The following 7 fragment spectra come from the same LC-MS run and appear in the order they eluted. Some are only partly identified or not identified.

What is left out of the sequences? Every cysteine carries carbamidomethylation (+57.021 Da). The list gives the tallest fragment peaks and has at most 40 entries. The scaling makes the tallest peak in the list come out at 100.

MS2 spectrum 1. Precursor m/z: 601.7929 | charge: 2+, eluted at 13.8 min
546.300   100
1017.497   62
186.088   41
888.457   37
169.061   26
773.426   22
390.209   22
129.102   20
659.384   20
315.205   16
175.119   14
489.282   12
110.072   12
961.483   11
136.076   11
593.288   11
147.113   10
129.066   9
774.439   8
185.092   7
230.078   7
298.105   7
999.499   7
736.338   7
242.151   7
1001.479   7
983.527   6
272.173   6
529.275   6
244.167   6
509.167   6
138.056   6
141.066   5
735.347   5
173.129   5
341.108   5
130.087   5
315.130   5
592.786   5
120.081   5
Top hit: GQEDNIGVNTR
Estimated probability: 0.99
Modified residues: none
Formula: C47H79N17O20
Bonds covered: 8 of 10
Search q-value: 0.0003
Annotation:
169.061 b2-NH3+
175.119 y1+
186.088 b2+
230.078 int. DN
298.105 b3-NH3+
315.130 b3+
390.209 y3+
489.282 y4+
529.275 y5-NH3+
546.300 y5+
592.786 precursor-H2O++
659.384 y6+
773.426 y7+
888.457 y8+
1017.497 y9+

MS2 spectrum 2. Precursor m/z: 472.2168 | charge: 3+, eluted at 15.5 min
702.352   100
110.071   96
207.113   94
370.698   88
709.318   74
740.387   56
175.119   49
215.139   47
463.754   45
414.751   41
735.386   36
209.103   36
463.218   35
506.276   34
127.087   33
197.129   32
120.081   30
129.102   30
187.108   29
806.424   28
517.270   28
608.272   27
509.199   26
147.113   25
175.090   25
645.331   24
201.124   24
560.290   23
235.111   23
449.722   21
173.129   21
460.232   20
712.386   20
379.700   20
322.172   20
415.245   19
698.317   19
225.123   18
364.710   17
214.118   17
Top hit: QDCISLEEHQR
Estimated probability: 0.90
Modified residues: only the fixed ones
Formula: C56H91N19O22S
Bonds covered: 3 of 10
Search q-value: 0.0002
Annotation:
110.071 H immonium
175.119 y1+
449.722 y7++
698.317 y5+

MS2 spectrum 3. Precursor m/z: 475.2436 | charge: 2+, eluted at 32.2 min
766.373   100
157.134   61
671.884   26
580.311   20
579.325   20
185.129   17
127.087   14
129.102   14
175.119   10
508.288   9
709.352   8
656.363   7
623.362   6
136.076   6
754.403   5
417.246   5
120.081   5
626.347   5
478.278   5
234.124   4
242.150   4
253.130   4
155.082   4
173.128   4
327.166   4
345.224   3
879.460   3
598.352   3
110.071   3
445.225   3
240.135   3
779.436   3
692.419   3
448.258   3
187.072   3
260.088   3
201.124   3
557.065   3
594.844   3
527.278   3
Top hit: GADSSIFPR
Estimated probability: 0.60
Other candidates: something unlisted 0.40
Annotation:
120.081 F immonium
175.119 y1+

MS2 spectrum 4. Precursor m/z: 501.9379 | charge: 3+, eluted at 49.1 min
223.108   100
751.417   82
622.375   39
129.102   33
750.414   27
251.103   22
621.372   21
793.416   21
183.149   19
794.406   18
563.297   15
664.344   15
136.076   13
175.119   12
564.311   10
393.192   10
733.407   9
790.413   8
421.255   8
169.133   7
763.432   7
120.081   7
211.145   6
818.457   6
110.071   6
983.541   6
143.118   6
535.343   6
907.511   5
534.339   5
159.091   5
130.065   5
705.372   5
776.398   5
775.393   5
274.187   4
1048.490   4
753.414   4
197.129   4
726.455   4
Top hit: IKPVSWETGISMR
Estimated probability: 0.90
Modified residues: none
Formula: C67H110N18O19S
Bonds covered: 4 of 12
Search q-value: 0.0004
Annotation:
159.091 W immonium
175.119 y1+
211.145 b4-NH3++
393.192 y3+
563.297 y5+
664.344 y6+
1048.490 y9-H2O+
Probably co-isolated: SYESLFVR [z=2] - b2+ 251.103, y2+ 274.187, y3+ 421.255, y4+ 534.339, y5+ 621.372, y6+ 750.414

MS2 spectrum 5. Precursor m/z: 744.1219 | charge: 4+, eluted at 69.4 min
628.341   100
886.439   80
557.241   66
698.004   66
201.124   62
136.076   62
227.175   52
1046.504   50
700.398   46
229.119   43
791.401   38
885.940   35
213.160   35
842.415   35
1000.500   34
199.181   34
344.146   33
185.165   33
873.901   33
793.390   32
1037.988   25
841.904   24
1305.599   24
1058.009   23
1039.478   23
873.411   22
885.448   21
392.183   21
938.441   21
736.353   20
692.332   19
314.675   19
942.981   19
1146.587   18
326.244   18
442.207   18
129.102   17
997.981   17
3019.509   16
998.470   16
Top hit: LLVPCALDPPNTNCYVCASKPEVTVR
Estimated probability: 0.90
Modified residues: only the fixed ones
Formula: C128H209N35O40S3
Bonds covered: 8 of 25
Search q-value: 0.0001
Annotation:
136.076 Y immonium
199.181 a2+
227.175 b2+
326.244 b3+
557.241 int. PCALD
698.004 y18+++
700.398 y6+
736.353 y19+++
841.904 y14++
997.981 y17++
1037.988 y18-NH3++
1046.504 y18++
1146.587 y10+
Probably co-isolated: DLYANTVLSGGTTM(ox)YPGIADR [z=3] - b2+ 229.119, b3+ 392.183, y6+ 628.341, y7+ 791.401, y8+ 938.441

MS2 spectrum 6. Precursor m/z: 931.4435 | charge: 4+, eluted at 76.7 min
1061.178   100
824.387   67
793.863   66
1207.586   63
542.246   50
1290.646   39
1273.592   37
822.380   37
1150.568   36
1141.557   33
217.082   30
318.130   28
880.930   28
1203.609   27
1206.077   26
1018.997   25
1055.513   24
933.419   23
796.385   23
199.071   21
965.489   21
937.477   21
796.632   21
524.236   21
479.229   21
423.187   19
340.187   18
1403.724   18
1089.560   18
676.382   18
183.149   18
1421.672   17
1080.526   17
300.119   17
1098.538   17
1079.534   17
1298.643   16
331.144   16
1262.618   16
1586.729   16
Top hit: (pyro)-QLSETPLECSALESSAYILPHRPDNIESCTHGK
Estimated probability: 0.90
Modified residues: cyclisation to pyroglutamate on the N-terminus
Formula: C158H248N44O56S2
Bonds covered: 9 of 32
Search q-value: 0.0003
Annotation:
199.071 int. SE-H2O
217.082 int. SE
300.119 int. SET-H2O
318.130 int. SET
340.187 int. PLE
423.187 b4-H2O+
524.236 b5-H2O+
542.246 b5+
824.387 y14++
880.930 y15++
937.477 y16++
1018.997 y17++
1061.178 y28+++
1141.557 y20++
1206.077 y21++
1262.618 y22++
1421.672 y25++

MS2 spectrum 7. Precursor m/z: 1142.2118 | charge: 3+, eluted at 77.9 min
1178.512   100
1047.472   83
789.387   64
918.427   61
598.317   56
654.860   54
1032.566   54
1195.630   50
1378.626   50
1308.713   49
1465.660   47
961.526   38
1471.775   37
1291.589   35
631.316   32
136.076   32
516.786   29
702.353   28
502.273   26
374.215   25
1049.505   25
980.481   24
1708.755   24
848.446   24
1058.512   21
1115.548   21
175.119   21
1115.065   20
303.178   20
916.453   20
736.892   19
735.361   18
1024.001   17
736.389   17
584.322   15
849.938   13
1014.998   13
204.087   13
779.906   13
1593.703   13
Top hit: AFIHHELLAYLYSSADQSSLMEESAEQAQR
Estimated probability: 0.99
Modified residues: none
Formula: C149H226N40O51S
Bonds covered: 23 of 29
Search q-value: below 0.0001
Annotation:
136.076 Y immonium
175.119 y1+
303.178 y2+
374.215 y3+
502.273 y4+
516.786 b9++
598.317 b10++
631.316 y5+
654.860 b11++
702.353 y6+
735.361 b6+
736.389 b12++
736.892 b12++ isotope
779.906 b13++
789.387 y7+
848.446 b7+
849.938 b15-H2O++
916.453 b16++
918.427 y8+
961.526 b8+
980.481 b17++
1014.998 b18-H2O++
1024.001 b18++
1032.566 b9+
1047.472 y9+
1058.512 b19-H2O++
1115.548 b20-NH3++
1178.512 y10+
1195.630 b10+
1291.589 y11+
1308.713 b11+
1378.626 y12+
1465.660 y13+
1471.775 b12+
1708.755 y15+

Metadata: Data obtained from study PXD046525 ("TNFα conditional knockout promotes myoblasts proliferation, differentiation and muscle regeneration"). Taxonomy: Mus musculus. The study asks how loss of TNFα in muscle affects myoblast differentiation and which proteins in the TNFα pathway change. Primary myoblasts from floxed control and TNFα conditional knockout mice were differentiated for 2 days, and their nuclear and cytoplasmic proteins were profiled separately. The sample: material: primary myoblasts; genotype: floxed control (Tnf flox); time: 2 days differentiation; extract: cytoplasmic protein fraction. Proteolytic enzyme: trypsin. Instrument: Orbitrap Exploris 480 (fragmentation by HCD).